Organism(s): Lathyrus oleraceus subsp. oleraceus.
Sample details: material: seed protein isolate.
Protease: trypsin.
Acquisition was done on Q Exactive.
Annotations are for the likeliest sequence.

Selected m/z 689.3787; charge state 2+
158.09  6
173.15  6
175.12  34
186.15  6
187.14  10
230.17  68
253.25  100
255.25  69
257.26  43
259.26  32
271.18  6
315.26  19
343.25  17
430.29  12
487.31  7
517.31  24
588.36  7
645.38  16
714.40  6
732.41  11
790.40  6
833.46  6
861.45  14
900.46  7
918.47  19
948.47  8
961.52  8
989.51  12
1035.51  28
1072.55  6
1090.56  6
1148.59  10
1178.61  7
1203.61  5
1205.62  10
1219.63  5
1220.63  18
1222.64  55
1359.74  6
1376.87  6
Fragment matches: 230.17 [intact tag], 175.12 [y1], 1035.51 [y11], 517.31 [y5], 315.26 [a1], 918.47 [b8], 343.25 [b1], 645.38 [b5], 861.45 [b7], 989.51 [b9], 430.29 [b2], 732.41 [b6], 948.47 [y10], 961.52 [a9], 588.36 [b4], 487.31 [b3], 900.46 [b8-H2O], 158.09 [y1-NH3], 714.40 [b6-H2O], 790.40 [y8], 271.18 [y2-NH3], 1090.56 [b10], 1072.55 [b10-H2O], 833.46 [a7]
Assignment: (tmt)-LSGTGSEGATIR (99%)
Calculated mass: 1376.7462 Da; Mass error: -2.5 ppm; Intensity explained: 48%; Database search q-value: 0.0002; Stretches of unproven order: none